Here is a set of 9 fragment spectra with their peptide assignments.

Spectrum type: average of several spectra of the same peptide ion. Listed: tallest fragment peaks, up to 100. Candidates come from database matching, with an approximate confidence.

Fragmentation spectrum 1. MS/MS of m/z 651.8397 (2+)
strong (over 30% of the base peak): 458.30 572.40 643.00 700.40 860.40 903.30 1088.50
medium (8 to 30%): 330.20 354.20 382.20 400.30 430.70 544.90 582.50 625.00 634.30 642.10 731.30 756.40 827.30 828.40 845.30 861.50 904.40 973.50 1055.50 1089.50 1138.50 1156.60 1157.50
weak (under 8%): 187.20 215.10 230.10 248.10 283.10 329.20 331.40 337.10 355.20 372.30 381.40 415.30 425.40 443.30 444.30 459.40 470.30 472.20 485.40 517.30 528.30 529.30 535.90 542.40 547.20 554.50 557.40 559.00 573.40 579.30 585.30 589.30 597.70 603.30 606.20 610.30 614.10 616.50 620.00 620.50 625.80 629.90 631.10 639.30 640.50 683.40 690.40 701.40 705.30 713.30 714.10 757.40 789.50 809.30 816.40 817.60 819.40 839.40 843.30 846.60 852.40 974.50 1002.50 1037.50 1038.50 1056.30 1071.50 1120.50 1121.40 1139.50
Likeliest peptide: TIDLC(cam)QNPLTK, 99%
Species: Schizosaccharomyces pombe
Order not fixed by the main ion series: T1-I2, P8-L9
Fragment assignments:
187.20 → a2
215.10 → b2
230.10 → y2-H2O
248.10 → y2
330.20 → b3
415.30 → a4
430.70 → y7(2+)
443.30 → b4
458.30 → y4
459.40 → y4 M+1
544.90 → y9(2+)
572.40 → y5
573.40 → y5 M+1
585.30 → b5-H2O
603.30 → b5
643.00 → parent-H2O(2+)
683.40 → y6-NH3
700.40 → y6
701.40 → y6 M+1
713.30 → b6-H2O
731.30 → b6
827.30 → b7-H2O
828.40 → b7-NH3
845.30 → b7
860.40 → y7
861.50 → y7 M+1
973.50 → y8
974.50 → y8 M+1
1037.50 → b9-H2O
1055.50 → b9
1056.30 → b9 M+1
1071.50 → y9-NH3
1088.50 → y9
1089.50 → y9 M+1
1138.50 → b10-H2O
1156.60 → b10
1157.50 → b10 M+1

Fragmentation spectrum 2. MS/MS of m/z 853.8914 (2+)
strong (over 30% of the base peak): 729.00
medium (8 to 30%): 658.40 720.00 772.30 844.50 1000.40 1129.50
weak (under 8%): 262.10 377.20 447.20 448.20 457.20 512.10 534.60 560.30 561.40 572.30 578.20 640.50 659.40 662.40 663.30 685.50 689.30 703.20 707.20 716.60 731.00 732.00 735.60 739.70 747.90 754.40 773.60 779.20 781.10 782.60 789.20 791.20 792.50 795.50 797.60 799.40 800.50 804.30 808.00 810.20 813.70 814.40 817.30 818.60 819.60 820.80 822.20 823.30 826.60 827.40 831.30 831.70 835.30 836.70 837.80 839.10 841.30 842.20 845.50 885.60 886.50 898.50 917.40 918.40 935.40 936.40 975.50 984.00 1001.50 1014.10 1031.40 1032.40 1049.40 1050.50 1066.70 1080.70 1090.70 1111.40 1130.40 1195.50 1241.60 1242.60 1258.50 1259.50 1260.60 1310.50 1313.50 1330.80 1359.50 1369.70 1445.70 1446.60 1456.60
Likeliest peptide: YSPTEEDLNPIADDK, 99%
Species: Schizosaccharomyces pombe
Order not fixed by the main ion series: Y1-S2, P10-I11, D14-K15
Fragment assignments:
377.20 → y3
448.20 → y4
560.30 → b5-H2O
658.40 → y6
659.40 → y6 M+1
689.30 → b6-H2O
707.20 → b6
720.00 → y13-H2O(2+)
729.00 → y13(2+)
772.30 → y7
822.20 → b7
823.30 → b7 M+1
844.50 → parent-H2O(2+)
917.40 → b8-H2O
935.40 → b8
936.40 → b8 M+1
1000.40 → y9
1001.50 → y9 M+1
1031.40 → b9-H2O
1032.40 → b9-NH3
1049.40 → b9
1050.50 → b9 M+1
1129.50 → y10
1130.40 → y10 M+1
1258.50 → y11
1259.50 → b11
1260.60 → b11 M+1
1359.50 → y12
1445.70 → b13
1446.60 → b13 M+1

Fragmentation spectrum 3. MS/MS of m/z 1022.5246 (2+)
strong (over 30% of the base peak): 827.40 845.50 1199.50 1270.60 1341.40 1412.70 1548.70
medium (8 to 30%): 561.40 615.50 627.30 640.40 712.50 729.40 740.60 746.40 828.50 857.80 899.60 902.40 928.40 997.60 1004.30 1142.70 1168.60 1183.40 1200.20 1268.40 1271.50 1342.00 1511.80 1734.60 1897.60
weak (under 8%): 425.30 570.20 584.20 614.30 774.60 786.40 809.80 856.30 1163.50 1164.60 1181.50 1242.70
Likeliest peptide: VNDGFVAAAGITTSLMSVYK, 99%
Species: Schizosaccharomyces pombe
Order not fixed by the main ion series: V1-F5, I11-T12, S14-L15, S17-K20
Fragment assignments:
614.30 → b6-H2O
627.30 → y5
746.40 → a8
827.40 → y7
845.50 → b9
902.40 → b10
928.40 → y8
997.60 → b11-H2O
1142.70 → y10
1181.50 → y11-H2O
1199.50 → y11
1270.60 → y12
1271.50 → y12 M+1
1412.70 → y14
1511.80 → y15
1548.70 → b16

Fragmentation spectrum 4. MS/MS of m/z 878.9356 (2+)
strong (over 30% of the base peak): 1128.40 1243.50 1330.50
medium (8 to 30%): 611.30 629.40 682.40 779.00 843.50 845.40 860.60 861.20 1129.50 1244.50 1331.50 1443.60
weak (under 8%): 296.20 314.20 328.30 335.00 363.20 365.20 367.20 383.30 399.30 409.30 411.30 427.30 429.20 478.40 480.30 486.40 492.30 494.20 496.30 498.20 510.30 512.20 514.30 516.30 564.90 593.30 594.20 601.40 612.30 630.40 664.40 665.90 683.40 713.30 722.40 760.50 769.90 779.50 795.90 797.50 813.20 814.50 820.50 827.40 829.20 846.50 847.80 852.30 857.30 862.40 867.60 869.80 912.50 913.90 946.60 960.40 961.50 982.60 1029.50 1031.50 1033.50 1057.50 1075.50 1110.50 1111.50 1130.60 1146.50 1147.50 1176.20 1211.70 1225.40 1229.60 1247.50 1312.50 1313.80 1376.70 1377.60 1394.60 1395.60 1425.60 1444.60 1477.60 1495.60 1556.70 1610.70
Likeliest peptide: VTILSDPADYATFTDK, 99%
Species: Schizosaccharomyces pombe
Order not fixed by the main ion series: V1-T2
Fragment assignments:
296.20 → b3-H2O
363.20 → y3
399.30 → a4
427.30 → b4
496.30 → b5-H2O
510.30 → y4
514.30 → b5
593.30 → y5-H2O
611.30 → y5 or b6-H2O
629.40 → b6
630.40 → b6 M+1
682.40 → y6
683.40 → y6 M+1
722.40 → y13(2+)
779.00 → y14(2+)
779.50 → b8-H2O
797.50 → b8
827.40 → y7-H2O
845.40 → y7
846.50 → y7 M+1
912.50 → b9
960.40 → y8
961.50 → y8 M+1
1031.50 → y9
1057.50 → b10-H2O
1075.50 → b10
1110.50 → y10-H2O
1128.40 → y10
1129.50 → y10 M+1
1146.50 → b11
1147.50 → b11 M+1
1229.60 → b12-H2O
1243.50 → y11
1244.50 → y11 M+1
1247.50 → b12
1312.50 → y12-H2O
1330.50 → y12
1331.50 → y12 M+1
1376.70 → b13-H2O
1377.60 → b13-H2O M+1
1394.60 → b13
1395.60 → b13 M+1
1425.60 → y13-H2O
1443.60 → y13
1444.60 → y13 M+1
1495.60 → b14
1556.70 → y14
1610.70 → b15

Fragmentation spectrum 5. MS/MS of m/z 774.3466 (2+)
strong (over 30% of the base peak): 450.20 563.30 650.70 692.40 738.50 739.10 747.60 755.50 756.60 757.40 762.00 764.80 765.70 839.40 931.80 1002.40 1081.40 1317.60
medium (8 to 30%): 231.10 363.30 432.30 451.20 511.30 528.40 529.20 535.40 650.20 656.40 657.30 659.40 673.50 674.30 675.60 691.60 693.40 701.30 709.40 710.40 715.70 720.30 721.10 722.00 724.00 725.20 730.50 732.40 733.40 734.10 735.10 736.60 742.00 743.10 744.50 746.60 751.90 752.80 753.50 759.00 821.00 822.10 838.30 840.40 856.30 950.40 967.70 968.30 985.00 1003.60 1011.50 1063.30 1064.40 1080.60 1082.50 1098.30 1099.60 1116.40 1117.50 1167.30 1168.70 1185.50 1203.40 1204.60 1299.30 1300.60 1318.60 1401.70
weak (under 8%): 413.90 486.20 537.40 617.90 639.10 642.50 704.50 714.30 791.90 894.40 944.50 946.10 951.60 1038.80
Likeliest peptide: TENSNYFEISSEK, 99%
Species: Schizosaccharomyces pombe
Order not fixed by the main ion series: S11-E12
Fragment assignments:
231.10 → b2
363.30 → y3
432.30 → b4
450.20 → y4
451.20 → y4 M+1
563.30 → y5
659.40 → y11(2+)
674.30 → y6-H2O
692.40 → y6
693.40 → y6 M+1
709.40 → b6
724.00 → y12(2+)
838.30 → b7-H2O
839.40 → y7
840.40 → y7 M+1
856.30 → b7
968.30 → b8-NH3
1002.40 → y8
1003.60 → y8 M+1
1081.40 → b9-NH3
1082.50 → b9-NH3 M+1
1116.40 → y9
1117.50 → y9 M+1
1185.50 → b10
1203.40 → y10
1204.60 → y10 M+1
1300.60 → y11-NH3
1317.60 → y11
1318.60 → y11 M+1
1401.70 → b12

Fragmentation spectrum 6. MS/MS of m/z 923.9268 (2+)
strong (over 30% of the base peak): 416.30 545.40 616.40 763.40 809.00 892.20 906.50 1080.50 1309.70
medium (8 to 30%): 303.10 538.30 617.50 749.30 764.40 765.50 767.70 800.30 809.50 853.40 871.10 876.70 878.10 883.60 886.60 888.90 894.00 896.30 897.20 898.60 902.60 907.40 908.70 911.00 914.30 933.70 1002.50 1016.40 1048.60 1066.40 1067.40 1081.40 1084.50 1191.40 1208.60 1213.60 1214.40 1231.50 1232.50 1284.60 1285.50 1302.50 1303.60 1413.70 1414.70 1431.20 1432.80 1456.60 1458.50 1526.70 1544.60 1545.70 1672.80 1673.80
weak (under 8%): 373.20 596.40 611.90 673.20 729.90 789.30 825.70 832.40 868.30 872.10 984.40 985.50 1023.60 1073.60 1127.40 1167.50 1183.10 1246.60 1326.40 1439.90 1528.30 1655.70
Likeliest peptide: TEC(cam)FTQM(ox)GLFAEIQR, 99%
Species: Schizosaccharomyces pombe
Order not fixed by the main ion series: T1-E2, G8-L9
Fragment assignments:
303.10 → y2
373.20 → b3-H2O
416.30 → y3
538.30 → b4
545.40 → y4
616.40 → y5
617.50 → y5 M+1
749.30 → b6-H2O
763.40 → y6
764.40 → y6 M+1
809.00 → y13(2+)
896.30 → b7-H2O
897.20 → b7-H2O M+1
914.30 → b7
1066.40 → b9-H2O
1080.50 → y9
1081.40 → y9 M+1
1084.50 → b9
1208.60 → y10
1213.60 → b10-H2O
1214.40 → b10-H2O M+1
1231.50 → b10
1232.50 → b10 M+1
1284.60 → b11-H2O
1302.50 → b11
1303.60 → b11 M+1
1309.70 → y11
1456.60 → y12
1526.70 → b13-H2O
1544.60 → b13
1545.70 → b13 M+1
1655.70 → b14-NH3
1672.80 → b14
1673.80 → b14 M+1

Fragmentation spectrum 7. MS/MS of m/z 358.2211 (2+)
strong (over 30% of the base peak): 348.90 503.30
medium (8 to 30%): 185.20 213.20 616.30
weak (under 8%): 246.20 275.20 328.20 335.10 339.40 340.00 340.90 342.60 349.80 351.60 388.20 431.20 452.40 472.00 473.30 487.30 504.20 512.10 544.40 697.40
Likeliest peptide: VLDLAGK, 99%
Species: Schizosaccharomyces pombe
Order not fixed by the main ion series: A5-K7
Fragment assignments:
185.20 → a2
213.20 → b2
275.20 → y3
328.20 → b3
348.90 → parent-H2O(2+)
388.20 → y4
503.30 → y5
504.20 → y5 M+1
616.30 → y6

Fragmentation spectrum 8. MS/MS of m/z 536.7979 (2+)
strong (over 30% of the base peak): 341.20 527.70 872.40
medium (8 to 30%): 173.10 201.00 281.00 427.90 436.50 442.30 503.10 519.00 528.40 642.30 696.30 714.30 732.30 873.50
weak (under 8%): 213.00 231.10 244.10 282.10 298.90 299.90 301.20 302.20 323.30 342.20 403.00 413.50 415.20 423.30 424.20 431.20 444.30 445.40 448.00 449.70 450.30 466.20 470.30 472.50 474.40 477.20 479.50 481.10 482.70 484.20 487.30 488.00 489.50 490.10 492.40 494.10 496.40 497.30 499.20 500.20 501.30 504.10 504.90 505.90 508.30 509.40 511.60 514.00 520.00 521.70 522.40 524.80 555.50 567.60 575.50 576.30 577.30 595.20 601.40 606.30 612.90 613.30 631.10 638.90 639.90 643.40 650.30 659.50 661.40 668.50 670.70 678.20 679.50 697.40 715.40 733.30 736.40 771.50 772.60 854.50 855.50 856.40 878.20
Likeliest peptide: TVTESITPPK, 99%
Species: Schizosaccharomyces pombe
Order not fixed by the main ion series: T1-V2, T3-E4, S5-I6, P9-K10
Fragment assignments:
173.10 → a2
201.00 → b2
244.10 → y2
341.20 → y3
427.90 → y8-H2O(2+)
431.20 → b4
442.30 → y4
500.20 → b5-H2O
527.70 → parent-H2O(2+)
613.30 → b6-H2O
642.30 → y6
643.40 → y6 M+1
714.30 → b7-H2O
715.40 → b7-H2O M+1
732.30 → b7
733.30 → b7 M+1
872.40 → y8
873.50 → y8 M+1

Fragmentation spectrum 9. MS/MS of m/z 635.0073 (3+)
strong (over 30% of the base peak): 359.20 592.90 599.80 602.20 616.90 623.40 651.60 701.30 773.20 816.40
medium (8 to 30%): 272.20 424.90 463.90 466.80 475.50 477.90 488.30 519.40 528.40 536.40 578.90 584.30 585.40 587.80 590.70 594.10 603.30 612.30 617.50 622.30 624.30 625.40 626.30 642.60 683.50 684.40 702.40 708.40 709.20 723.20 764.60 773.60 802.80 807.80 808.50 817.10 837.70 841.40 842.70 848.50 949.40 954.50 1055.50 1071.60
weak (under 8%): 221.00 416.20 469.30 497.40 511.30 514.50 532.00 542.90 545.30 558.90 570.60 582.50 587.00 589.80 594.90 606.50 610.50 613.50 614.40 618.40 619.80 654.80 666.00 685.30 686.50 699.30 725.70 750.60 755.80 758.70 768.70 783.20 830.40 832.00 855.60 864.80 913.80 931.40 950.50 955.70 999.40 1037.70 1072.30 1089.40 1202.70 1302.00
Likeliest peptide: VLYHVTGAITFVNESPR, 99%
Species: Schizosaccharomyces pombe
Order not fixed by the main ion series: V1-Y3, H4-V5, T6-A8, P16-R17
Fragment assignments:
272.20 → y2
359.20 → y3
424.90 → y7(2+)
475.50 → y8(2+)
477.90 → b9(2+)
488.30 → y4
519.40 → b10-H2O(2+)
528.40 → b10(2+)
532.00 → y9(2+)
584.30 → y5-H2O or a5
592.90 → b11-H2O(2+)
602.20 → y5
603.30 → y5 M+1
612.30 → b5
651.60 → b12(2+)
701.30 → y6
702.40 → y6 M+1
708.40 → b13(2+)
764.60 → y14(2+)
773.20 → b14(2+)
816.40 → b15(2+)
830.40 → y7-H2O
841.40 → b8
848.50 → y7
931.40 → y8-H2O
949.40 → y8
950.50 → y8 M+1
954.50 → b9
1055.50 → b10
1202.70 → b11

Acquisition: Material from Schizosaccharomyces pombe was analysed. Precursor fragmentation: CID. MS2 resolution: low (0.5 m/z tolerance).